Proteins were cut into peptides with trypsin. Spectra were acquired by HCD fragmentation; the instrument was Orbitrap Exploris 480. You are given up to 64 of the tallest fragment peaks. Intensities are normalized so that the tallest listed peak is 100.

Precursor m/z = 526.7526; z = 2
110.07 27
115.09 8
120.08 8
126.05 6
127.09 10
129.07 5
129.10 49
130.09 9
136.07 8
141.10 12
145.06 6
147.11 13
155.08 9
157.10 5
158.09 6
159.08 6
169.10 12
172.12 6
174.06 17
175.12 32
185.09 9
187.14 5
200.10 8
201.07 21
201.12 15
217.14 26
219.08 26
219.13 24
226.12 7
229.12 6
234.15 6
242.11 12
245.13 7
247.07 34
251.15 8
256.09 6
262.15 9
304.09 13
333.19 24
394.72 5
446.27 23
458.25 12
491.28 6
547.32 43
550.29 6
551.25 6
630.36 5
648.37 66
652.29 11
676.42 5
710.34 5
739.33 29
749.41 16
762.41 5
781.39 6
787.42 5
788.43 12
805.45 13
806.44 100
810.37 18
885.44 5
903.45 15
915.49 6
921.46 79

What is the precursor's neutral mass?
The m/z less the proton mass (1.00728), all multiplied by 2, is 1051.491 Da.

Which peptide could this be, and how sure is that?
MDGTTTIASR [almost certain, 99%]

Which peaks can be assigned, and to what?
158.09 y1-17
159.08 internal GT
175.12 y1
219.08 a2
245.13 y2-17
247.07 b2
262.15 y2
304.09 b3
333.19 y3
394.72 y8-18^2+
446.27 y4
547.32 y5
630.36 y6-18
648.37 y6
749.41 y7
788.43 y8-18
806.44 y8
903.45 y9-18
921.46 y9

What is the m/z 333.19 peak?
m/z 333.19 is assigned as y3, that is, the last 3 residues (ASR), charge 1+.

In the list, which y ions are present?
y1, y2, y3, y4, y5, y6, y7, y8 and y9.